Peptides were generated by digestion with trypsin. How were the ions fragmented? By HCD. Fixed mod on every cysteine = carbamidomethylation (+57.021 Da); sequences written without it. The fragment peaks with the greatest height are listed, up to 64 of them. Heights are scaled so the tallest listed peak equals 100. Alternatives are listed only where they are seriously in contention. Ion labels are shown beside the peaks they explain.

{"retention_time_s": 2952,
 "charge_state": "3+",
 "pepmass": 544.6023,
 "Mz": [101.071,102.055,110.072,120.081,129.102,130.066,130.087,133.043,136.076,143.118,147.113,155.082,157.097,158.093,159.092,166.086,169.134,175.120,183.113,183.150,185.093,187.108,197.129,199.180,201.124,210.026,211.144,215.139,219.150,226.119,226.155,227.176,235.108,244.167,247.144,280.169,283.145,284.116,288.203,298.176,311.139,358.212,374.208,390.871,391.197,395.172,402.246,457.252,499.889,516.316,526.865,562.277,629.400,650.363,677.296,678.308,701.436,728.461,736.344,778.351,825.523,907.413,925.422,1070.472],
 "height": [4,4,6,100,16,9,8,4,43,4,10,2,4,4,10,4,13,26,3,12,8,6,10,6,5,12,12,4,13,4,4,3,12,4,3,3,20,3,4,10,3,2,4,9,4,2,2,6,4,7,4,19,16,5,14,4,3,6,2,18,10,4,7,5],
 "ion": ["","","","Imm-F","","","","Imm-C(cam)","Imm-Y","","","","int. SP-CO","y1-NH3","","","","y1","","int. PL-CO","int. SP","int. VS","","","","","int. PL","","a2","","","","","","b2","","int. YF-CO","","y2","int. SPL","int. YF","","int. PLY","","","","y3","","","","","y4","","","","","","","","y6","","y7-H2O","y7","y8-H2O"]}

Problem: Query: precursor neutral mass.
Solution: With 1.00728 as the proton mass, (m/z − 1.00728) × 3 = 1630.785 Da.

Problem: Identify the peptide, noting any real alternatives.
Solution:
1) FVSPLYFTDCNLR | 0.99